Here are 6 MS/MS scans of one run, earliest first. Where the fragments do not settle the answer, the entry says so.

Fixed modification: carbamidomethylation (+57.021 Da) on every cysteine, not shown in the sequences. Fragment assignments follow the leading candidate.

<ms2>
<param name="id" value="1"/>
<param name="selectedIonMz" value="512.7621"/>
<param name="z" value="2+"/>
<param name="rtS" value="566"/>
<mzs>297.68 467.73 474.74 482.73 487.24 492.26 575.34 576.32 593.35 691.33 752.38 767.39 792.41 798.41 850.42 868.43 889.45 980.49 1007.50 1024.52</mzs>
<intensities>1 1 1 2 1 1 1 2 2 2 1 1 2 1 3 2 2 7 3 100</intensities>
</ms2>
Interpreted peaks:
1024.52	precursor
850.42	b7
792.41	y6-NH3
593.35	y4
576.32	y4-NH3
575.34	y4-H2O
Peptide: TNTDVYRR, high
Precursor mass error: -0.1 ppm
Organism: Flavobacterium johnsoniae

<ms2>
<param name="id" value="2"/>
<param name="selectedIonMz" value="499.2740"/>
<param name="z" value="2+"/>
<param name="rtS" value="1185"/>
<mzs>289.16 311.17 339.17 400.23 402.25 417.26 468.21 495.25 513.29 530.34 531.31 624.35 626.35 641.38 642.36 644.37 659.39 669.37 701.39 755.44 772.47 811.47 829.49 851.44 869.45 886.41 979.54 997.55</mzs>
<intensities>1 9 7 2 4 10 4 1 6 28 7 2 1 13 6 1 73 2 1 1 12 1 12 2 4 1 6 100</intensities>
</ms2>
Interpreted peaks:
997.55	precursor
659.39	y5
530.34	y4
641.38	y5-H2O
772.47	y6
311.17	a3
339.17	b3
642.36	y5-NH3
468.21	b4
755.44	y6-NH3
Peptide: [Gln->pyro-Glu]-QNLENIKR, high or [Gln->pyro-Glu]-QNLEINKR, very low
Two adjacent residues could be the other way round.
Precursor mass error: -1.8 ppm
Organism: Flavobacterium johnsoniae

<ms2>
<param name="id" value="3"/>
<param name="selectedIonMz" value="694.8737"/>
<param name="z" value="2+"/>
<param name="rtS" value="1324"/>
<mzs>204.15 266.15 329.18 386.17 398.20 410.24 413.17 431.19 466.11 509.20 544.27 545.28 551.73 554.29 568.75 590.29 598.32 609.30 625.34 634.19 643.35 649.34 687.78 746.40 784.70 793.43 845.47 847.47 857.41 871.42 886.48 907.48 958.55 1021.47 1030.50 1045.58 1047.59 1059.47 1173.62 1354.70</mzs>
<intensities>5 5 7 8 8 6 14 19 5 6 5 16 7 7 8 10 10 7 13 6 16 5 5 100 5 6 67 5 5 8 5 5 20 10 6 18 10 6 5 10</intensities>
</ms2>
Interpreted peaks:
746.40	y8
845.47	y9
958.55	y10
431.19	b5
1045.58	y11
643.35	b7
413.17	b5-H2O
625.34	b7-H2O
329.18	y4-NH3
544.27	b6
649.34	y7
Peptide: GASQSIVPTTTGAAK, high
Precursor mass error: +1.5 ppm

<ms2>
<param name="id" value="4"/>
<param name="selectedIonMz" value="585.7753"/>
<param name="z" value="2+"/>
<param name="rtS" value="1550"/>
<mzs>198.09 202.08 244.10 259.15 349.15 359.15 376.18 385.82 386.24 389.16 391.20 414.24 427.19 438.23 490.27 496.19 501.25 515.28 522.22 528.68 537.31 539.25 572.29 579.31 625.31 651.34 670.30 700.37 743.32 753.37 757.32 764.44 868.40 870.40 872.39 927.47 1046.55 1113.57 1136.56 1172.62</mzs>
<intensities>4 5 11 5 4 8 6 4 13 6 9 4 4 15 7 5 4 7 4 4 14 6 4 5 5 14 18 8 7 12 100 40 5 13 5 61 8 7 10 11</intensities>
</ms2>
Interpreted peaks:
757.32	y6
670.30	y5
870.40	y7
386.24	a5
376.18	y3
539.25	y4
496.19	int. SMYN
522.22	y4-NH3
414.24	b5
427.19	y7-NH3++
Peptide: SGVGISMYNDK, very high
Precursor mass error: -2.2 ppm

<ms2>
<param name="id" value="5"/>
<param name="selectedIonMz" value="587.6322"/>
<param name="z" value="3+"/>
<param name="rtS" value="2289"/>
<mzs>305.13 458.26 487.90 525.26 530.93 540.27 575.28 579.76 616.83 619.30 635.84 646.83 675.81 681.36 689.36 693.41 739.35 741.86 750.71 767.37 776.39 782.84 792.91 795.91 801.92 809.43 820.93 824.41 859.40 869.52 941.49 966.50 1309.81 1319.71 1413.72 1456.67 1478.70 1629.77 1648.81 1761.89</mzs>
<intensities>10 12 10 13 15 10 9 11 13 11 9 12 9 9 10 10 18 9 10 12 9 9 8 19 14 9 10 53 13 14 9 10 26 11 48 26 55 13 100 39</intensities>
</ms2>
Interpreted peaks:
824.41	y13++
1413.72	y11-CH4SO
795.91	y12++
739.35	y11++
530.93	y12+++
869.52	y7-CH4SO
458.26	y7-H2O++
305.13	y2-NH3
Peptide: LGLWNEDLKQEIM[Oxidation]R, low

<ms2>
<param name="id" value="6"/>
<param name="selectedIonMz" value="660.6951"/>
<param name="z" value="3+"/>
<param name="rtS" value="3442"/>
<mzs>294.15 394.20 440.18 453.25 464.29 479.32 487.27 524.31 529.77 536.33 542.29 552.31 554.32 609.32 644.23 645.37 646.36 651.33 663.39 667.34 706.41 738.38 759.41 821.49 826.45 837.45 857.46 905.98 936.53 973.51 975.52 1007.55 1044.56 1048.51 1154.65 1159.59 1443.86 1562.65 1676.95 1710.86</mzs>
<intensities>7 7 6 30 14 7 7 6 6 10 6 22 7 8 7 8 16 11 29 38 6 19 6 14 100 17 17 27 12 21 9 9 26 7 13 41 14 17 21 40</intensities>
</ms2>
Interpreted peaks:
826.45	y7
1159.59	y10
1710.86	y15
667.34	int. PIQNVD
453.25	int. PIQN
663.39	y6
1044.56	y9
973.51	y8
646.36	y6-NH3
464.29	y4
821.49	b8
936.53	b9
1007.55	b10
Peptide: AVVPIQNVDAFYQAFGIK, high
Precursor mass error: +6.0 ppm
Organism: Flavobacterium johnsoniae

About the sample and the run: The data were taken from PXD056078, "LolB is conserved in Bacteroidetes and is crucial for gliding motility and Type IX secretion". Material from Flavobacterium johnsoniae was analysed. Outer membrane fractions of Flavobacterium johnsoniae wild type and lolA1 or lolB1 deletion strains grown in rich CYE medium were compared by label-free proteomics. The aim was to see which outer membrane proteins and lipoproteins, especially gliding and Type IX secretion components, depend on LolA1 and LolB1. Cleaved with trypsin. Data were collected on timsTOF Pro.